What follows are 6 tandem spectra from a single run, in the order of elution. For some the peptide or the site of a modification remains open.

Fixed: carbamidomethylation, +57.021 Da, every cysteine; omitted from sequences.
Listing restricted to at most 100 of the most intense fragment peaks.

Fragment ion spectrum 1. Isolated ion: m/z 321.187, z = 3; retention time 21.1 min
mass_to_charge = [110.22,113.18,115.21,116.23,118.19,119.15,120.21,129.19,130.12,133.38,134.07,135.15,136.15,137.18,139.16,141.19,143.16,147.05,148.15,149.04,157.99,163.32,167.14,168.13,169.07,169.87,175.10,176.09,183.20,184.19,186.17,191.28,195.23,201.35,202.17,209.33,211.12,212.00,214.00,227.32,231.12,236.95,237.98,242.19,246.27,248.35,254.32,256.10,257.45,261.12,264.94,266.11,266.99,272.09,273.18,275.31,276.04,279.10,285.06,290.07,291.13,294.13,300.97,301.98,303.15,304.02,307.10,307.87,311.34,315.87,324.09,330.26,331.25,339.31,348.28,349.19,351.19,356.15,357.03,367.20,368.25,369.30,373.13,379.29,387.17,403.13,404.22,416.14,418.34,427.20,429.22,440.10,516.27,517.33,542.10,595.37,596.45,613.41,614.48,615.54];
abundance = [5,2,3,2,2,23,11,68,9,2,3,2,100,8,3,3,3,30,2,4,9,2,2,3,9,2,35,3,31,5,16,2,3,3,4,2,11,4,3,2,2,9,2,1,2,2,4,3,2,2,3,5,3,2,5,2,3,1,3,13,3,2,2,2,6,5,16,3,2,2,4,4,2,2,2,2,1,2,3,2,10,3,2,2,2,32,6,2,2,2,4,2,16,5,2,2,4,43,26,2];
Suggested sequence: YGKPILDR
Confidence: leaning
Precursor neutral mass: 960.539 Da
Interpreted peaks: 175.10 [y1 +R]; 290.07 [y2 +D]; 403.13 [y3 +L]; 516.27 [y4 +I]; 613.41 [y5 +P]; 307.10 [y5(2+)]; 157.99 [y1-NH3]; 136.15 [imm(Y)]; 404.22 [y3 M+1]; 517.33 [y4 M+1]

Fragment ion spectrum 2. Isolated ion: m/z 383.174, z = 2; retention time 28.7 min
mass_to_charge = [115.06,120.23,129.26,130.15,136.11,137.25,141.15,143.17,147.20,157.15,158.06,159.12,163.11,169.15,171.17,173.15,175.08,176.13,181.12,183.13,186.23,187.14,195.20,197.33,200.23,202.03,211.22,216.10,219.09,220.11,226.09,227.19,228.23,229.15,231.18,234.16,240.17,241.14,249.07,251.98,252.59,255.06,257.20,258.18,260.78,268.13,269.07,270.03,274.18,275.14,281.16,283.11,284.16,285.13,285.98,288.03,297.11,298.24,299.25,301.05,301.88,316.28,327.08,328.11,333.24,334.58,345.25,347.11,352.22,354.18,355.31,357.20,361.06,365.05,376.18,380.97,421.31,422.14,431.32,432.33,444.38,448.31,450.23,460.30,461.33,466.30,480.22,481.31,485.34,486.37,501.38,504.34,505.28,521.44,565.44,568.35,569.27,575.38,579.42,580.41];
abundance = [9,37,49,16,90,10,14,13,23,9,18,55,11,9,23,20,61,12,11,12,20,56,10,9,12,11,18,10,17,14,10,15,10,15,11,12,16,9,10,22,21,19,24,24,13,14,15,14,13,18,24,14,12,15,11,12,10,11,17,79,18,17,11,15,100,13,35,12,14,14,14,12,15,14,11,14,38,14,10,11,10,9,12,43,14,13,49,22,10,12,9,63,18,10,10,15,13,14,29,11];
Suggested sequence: no peptide assigned
Precursor neutral mass: 764.333 Da

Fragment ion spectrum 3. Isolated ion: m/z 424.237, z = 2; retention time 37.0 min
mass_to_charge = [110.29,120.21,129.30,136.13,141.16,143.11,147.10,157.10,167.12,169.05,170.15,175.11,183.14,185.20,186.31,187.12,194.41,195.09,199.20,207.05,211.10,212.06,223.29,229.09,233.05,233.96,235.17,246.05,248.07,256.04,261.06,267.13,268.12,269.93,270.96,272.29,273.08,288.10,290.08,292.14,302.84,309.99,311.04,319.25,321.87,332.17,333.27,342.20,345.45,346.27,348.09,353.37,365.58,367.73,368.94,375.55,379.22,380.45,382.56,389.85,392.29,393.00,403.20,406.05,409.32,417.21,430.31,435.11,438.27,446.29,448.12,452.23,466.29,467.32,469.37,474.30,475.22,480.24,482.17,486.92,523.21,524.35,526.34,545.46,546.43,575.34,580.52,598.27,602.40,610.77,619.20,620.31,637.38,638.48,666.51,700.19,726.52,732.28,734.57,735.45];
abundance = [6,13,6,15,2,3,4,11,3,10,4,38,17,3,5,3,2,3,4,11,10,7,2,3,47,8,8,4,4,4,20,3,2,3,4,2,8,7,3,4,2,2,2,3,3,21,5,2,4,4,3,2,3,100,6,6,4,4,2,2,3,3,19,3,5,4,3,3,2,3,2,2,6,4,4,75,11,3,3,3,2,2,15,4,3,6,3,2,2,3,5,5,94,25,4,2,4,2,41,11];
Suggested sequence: IPYAIDR
Confidence: fairly confident
Precursor neutral mass: 846.459 Da
Interpreted peaks: 175.11 [y1 +R]; 290.08 [y2 +D]; 403.20 [y3 +I]; 474.30 [y4 +A]; 637.38 [y5 +Y]; 734.57 [y6 +P]; 367.73 [y6(2+)]; 211.10 [b2 +IP]; 157.10 [y1-H2O]; 273.08 [y2-NH3]; 620.31 [y5-NH3]; 183.14 [a2]; 346.27 [a3]; 136.13 [imm(Y)]; 475.22 [y4 M+1]; 638.48 [y5 M+1]; 735.45 [y6 M+1]

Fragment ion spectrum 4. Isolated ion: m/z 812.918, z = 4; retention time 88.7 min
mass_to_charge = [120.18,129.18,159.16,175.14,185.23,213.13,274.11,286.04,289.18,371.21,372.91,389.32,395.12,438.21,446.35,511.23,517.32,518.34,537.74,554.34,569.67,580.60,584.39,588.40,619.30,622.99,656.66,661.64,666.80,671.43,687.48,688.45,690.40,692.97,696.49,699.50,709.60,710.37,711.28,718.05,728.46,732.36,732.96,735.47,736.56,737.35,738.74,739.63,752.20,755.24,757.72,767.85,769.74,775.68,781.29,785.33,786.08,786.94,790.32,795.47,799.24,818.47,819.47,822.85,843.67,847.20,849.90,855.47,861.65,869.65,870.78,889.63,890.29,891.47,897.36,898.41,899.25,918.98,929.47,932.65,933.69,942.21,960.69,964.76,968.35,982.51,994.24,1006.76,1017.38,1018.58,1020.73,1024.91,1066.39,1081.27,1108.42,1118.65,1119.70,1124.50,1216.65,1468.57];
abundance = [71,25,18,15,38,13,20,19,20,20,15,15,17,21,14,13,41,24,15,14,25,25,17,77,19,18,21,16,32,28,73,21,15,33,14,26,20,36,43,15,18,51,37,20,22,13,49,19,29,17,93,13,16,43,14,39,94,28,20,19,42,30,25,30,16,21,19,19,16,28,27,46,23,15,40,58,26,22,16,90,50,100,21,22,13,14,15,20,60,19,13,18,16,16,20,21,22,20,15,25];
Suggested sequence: not identified
Precursor neutral mass: 3247.643 Da

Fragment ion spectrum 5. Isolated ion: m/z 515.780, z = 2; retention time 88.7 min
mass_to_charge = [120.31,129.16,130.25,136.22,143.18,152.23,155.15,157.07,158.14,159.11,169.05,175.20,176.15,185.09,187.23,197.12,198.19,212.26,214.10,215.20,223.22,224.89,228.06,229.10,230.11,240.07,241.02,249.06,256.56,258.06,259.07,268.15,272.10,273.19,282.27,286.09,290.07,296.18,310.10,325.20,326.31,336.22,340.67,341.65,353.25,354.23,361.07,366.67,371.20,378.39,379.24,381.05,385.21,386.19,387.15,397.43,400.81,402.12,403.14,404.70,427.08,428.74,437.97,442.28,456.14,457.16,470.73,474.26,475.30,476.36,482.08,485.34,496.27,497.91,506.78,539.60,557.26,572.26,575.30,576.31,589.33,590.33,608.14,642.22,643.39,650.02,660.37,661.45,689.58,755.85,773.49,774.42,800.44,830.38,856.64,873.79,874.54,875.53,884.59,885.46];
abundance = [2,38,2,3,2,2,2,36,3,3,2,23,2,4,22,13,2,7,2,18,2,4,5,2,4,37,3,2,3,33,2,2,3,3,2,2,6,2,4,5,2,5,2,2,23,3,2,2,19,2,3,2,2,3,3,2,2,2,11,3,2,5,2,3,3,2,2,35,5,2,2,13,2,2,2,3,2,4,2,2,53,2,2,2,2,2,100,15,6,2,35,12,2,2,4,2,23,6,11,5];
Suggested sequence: unknown
Precursor neutral mass: 1029.545 Da

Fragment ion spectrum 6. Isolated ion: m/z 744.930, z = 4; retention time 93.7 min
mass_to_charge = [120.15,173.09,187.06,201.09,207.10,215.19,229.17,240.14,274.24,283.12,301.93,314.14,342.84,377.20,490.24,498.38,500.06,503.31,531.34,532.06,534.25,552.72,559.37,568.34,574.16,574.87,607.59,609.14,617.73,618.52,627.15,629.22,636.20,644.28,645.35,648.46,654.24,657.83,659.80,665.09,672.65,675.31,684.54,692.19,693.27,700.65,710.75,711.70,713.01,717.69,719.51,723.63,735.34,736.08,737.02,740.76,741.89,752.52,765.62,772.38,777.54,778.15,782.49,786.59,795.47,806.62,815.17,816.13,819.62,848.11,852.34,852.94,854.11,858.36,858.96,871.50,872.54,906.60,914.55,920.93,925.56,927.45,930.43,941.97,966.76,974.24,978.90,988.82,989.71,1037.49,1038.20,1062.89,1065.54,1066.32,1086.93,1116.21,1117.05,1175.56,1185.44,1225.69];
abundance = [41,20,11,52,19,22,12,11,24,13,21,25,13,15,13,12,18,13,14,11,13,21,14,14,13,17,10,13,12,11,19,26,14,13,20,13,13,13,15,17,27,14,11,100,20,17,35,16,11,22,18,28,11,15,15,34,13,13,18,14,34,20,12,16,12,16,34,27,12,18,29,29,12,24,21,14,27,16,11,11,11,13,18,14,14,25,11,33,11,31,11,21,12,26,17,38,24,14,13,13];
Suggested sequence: FSGLEIVTGPPHIVFYAGAPLILRPGVR
Confidence: fairly confident
Precursor neutral mass: 2975.691 Da
Interpreted peaks: 274.24 [y2 +VR]; 765.62 [y14(2+)]; 815.17 [y15(2+) +V]; 871.50 [y16(2+) +I]; 988.82 [y18(2+) +PH]; 1037.49 [y19(2+) +P]; 1065.54 [y20(2+) +G]; 710.75 [y20(3+)]; 1116.21 [y21(2+) +T]; 777.54 [y22(3+) +V]; 534.25 [b5]; 207.10 [a2]; 692.19 [y13(2+) or y19(3+)]; 740.76 [precursor-H2O(4+)]; 120.15 [imm(F)]

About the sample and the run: The sample derives from Methylorubrum extorquens PA1. The sample: strain: PA1; material: bacterial cells. Peptides were produced with trypsin as the protease. Fragmentation was carried out by HCD, with Orbitrap Fusion as the instrument. Fragments were measured at unit resolution, so match them within 0.5 m/z.